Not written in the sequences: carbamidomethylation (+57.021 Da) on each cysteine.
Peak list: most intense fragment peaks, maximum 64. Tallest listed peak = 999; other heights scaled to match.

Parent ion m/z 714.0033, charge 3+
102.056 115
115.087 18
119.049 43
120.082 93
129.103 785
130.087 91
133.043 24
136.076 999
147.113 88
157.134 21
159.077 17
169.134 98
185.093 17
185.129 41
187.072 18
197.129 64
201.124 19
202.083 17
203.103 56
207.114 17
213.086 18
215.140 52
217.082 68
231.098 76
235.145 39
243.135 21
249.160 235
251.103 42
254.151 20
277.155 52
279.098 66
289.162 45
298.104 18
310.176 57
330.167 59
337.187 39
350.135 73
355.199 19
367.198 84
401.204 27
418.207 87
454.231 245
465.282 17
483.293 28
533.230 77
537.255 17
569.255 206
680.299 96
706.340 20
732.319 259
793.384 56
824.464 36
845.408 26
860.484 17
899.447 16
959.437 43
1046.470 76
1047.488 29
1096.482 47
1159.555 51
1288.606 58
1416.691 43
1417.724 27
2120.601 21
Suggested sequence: TDIAIALDCASSELFDEGGR, fairly high
Mods: only the fixed ones | Elemental formula: C89H142N24O35S | Calculated monoisotopic mass: 2138.9790 Da | Matched intensity: 15% | Cleavages seen: 9 of 19 | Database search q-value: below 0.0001 | Observed mass: 2138.988 Da
Identified fragments: 102.06: immonium E | 120.08: immonium F | 133.04: immonium C(cam) | 217.08: b2 | 289.16: y3 | 330.17: b3 | 401.20: b4 | 418.21: y4 | 533.23: y5 | 680.30: y6 | 793.38: y7 | 1096.48: y10
Another precursor seems to contribute: YLKPVGTTEADYVKEISNLYDSGYK (4+), giving 147.11: y1 | 277.16: b2 | 310.18: y2 | 367.20: y3 | 454.23: y4 | 569.26: y5 | 732.32: y6 | 845.41: y7 | 860.48: b8 | 1288.61: y11

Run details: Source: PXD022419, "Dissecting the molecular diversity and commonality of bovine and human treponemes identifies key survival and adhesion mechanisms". Digestion enzyme: trypsin. The peptides were measured on Q Exactive.